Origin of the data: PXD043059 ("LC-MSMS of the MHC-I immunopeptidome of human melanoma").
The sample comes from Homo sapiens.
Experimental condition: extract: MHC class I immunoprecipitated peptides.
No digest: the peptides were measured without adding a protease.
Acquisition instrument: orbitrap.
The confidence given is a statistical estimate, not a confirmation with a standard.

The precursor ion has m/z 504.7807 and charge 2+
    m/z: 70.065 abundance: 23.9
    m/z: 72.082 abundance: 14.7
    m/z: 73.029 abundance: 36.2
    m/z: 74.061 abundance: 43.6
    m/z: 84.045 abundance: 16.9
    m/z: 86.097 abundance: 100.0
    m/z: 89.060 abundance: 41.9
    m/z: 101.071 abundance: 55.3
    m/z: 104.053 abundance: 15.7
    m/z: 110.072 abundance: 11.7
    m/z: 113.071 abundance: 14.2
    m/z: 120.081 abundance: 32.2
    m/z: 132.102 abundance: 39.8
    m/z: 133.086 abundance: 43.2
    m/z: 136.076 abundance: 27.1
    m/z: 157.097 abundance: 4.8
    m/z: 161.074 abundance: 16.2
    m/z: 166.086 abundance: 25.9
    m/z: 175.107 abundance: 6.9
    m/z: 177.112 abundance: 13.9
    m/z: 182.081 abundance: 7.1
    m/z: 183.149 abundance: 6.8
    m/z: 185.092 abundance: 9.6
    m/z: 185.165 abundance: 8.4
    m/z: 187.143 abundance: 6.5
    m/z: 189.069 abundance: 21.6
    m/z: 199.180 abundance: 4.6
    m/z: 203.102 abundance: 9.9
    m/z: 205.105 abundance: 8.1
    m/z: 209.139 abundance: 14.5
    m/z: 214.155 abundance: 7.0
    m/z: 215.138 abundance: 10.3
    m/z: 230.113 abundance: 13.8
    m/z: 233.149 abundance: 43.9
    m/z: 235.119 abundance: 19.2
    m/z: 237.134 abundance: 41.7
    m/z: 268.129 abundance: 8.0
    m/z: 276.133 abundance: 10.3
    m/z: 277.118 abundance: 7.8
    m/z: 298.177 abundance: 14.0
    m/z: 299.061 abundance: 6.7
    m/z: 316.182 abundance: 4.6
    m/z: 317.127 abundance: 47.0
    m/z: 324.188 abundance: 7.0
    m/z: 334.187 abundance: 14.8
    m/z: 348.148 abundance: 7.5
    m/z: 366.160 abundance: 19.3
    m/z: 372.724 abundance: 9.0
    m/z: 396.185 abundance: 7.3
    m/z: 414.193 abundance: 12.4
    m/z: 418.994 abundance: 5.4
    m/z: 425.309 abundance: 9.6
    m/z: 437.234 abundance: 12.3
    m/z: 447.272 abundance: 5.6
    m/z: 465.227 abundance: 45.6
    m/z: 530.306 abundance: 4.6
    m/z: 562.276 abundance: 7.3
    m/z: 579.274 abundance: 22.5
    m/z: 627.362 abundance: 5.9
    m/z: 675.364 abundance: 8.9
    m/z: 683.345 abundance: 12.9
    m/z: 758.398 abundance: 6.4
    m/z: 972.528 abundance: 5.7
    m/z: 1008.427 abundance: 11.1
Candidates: {"MPHVPITTL": "near certain, 99%"}
Calculated monoisotopic mass: 1007.5474 Da
Share of listed intensity explained: 38%
Bonds covered: 6 of 8
Protein: Nipped-B-like protein (NIPBL, Q6KC79)
Residues: 5-13
Species: Homo sapiens
Order not fixed by the main ion series: M1-H3
Explained peaks:
    m/z: 70.065 abundance: 23.9 ann: P immonium
    m/z: 72.082 abundance: 14.7 ann: V immonium
    m/z: 73.029 abundance: 36.2 ann: ?
    m/z: 74.061 abundance: 43.6 ann: T immonium
    m/z: 84.045 abundance: 16.9 ann: ?
    m/z: 86.097 abundance: 100.0 ann: L/I immonium
    m/z: 89.060 abundance: 41.9 ann: ?
    m/z: 101.071 abundance: 55.3 ann: ?
    m/z: 104.053 abundance: 15.7 ann: M immonium
    m/z: 110.072 abundance: 11.7 ann: H immonium
    m/z: 113.071 abundance: 14.2 ann: ?
    m/z: 120.081 abundance: 32.2 ann: ?
    m/z: 132.102 abundance: 39.8 ann: y1
    m/z: 133.086 abundance: 43.2 ann: ?
    m/z: 136.076 abundance: 27.1 ann: ?
    m/z: 157.097 abundance: 4.8 ann: ?
    m/z: 161.074 abundance: 16.2 ann: ?
    m/z: 166.086 abundance: 25.9 ann: ?
    m/z: 175.107 abundance: 6.9 ann: ?
    m/z: 177.112 abundance: 13.9 ann: ?
    m/z: 182.081 abundance: 7.1 ann: ?
    m/z: 183.149 abundance: 6.8 ann: ?
    m/z: 185.092 abundance: 9.6 ann: ?
    m/z: 185.165 abundance: 8.4 ann: ?
    m/z: 187.143 abundance: 6.5 ann: ?
    m/z: 189.069 abundance: 21.6 ann: ?
    m/z: 199.180 abundance: 4.6 ann: ?
    m/z: 203.102 abundance: 9.9 ann: ?
    m/z: 205.105 abundance: 8.1 ann: ?
    m/z: 209.139 abundance: 14.5 ann: ?
    m/z: 214.155 abundance: 7.0 ann: ?
    m/z: 215.138 abundance: 10.3 ann: y2-H2O
    m/z: 230.113 abundance: 13.8 ann: ?
    m/z: 233.149 abundance: 43.9 ann: y2
    m/z: 235.119 abundance: 19.2 ann: ?
    m/z: 237.134 abundance: 41.7 ann: ?
    m/z: 268.129 abundance: 8.0 ann: ?
    m/z: 276.133 abundance: 10.3 ann: ?
    m/z: 277.118 abundance: 7.8 ann: ?
    m/z: 298.177 abundance: 14.0 ann: ?
    m/z: 299.061 abundance: 6.7 ann: ?
    m/z: 316.182 abundance: 4.6 ann: y3-H2O
    m/z: 317.127 abundance: 47.0 ann: ?
    m/z: 324.188 abundance: 7.0 ann: ?
    m/z: 334.187 abundance: 14.8 ann: internal PHV
    m/z: 348.148 abundance: 7.5 ann: b3-H2O
    m/z: 366.160 abundance: 19.3 ann: b3
    m/z: 372.724 abundance: 9.0 ann: ?
    m/z: 396.185 abundance: 7.3 ann: ?
    m/z: 414.193 abundance: 12.4 ann: ?
    m/z: 418.994 abundance: 5.4 ann: ?
    m/z: 425.309 abundance: 9.6 ann: ?
    m/z: 437.234 abundance: 12.3 ann: a4
    m/z: 447.272 abundance: 5.6 ann: internal HVPI
    m/z: 465.227 abundance: 45.6 ann: b4
    m/z: 530.306 abundance: 4.6 ann: ?
    m/z: 562.276 abundance: 7.3 ann: b5
    m/z: 579.274 abundance: 22.5 ann: ?
    m/z: 627.362 abundance: 5.9 ann: ?
    m/z: 675.364 abundance: 8.9 ann: b6
    m/z: 683.345 abundance: 12.9 ann: ?
    m/z: 758.398 abundance: 6.4 ann: b7-H2O
    m/z: 972.528 abundance: 5.7 ann: ?
    m/z: 1008.427 abundance: 11.1 ann: ?